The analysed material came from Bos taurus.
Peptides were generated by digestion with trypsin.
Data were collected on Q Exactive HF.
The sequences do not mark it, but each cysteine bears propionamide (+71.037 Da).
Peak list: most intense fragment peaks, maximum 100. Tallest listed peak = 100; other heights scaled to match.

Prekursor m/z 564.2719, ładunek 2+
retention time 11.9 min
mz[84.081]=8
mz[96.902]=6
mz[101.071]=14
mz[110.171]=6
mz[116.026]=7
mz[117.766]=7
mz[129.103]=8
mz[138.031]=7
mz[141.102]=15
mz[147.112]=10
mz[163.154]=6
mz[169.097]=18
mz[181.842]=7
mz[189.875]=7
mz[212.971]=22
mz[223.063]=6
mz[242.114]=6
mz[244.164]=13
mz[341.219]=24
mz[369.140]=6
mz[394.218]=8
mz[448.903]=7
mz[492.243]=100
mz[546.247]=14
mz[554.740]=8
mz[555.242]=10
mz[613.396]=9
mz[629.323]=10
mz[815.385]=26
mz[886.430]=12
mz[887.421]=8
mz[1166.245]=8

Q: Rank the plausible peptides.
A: GSPAGEGSGSPPK
Match probability: 0.99
Alternatives: n/a

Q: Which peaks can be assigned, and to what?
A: imm. K-NH3 84.081, y1-H2O 129.103, int(PA-CO) 141.102, y1 147.112, int(PA) 169.097, b3 242.114, y2 244.164, y3 341.219, y11²⁺ 492.243, y7 629.323, y9 815.385, y10 886.430

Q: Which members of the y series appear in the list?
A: y1, y2, y3, y7, y9, y10 and y11.